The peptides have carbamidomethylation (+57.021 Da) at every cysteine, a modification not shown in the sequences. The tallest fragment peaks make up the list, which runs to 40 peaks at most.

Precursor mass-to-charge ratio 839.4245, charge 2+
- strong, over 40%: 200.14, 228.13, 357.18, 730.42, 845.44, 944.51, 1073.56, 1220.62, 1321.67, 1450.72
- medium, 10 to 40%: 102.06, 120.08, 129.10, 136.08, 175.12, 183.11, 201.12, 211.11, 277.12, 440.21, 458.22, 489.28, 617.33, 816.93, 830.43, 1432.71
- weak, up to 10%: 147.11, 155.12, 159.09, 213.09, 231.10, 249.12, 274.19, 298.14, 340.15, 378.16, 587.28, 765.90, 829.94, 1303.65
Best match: NLETFEVDIQNTVR [high]
Theoretical neutral mass: 1676.8370 Da
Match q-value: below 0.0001
Residues the ladder does not order: N1-L2, N11-T12
Peak annotations:
- imm E, 102.06
- imm F, 120.08
- y1, 175.12
- internal TV-H2O, 183.11
- a2, 200.14
- internal TV, 201.12
- b2-NH3, 211.11
- internal ET-H2O, 213.09
- b2, 228.13
- internal ET, 231.10
- internal TF, 249.12
- y2, 274.19
- internal FE, 277.12
- b3-NH3, 340.15
- b3, 357.18
- internal ETF, 378.16
- b4-H2O, 440.21
- b4, 458.22
- y4, 489.28
- b5-H2O, 587.28
- y5, 617.33
- y6, 730.42
- y7, 845.44
- y8, 944.51
- y9, 1073.56
- y10, 1220.62
- y11, 1321.67
- y12-H2O, 1432.71
- y12, 1450.72

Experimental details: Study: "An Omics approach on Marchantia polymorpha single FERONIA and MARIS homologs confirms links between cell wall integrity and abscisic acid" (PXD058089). Organism of origin: Marchantia polymorpha. Conditions of this sample: run type: fraction series; material: thallus with rhizoids; pooled conditions: Tak-1, Tak-2, Mpfer-1, Mpmri-1; extract: strong cation exchange fractionation; fraction: SCX fraction 8. The protease used was trypsin. Peptides were fragmented with HCD and the spectra were recorded on Q Exactive Plus.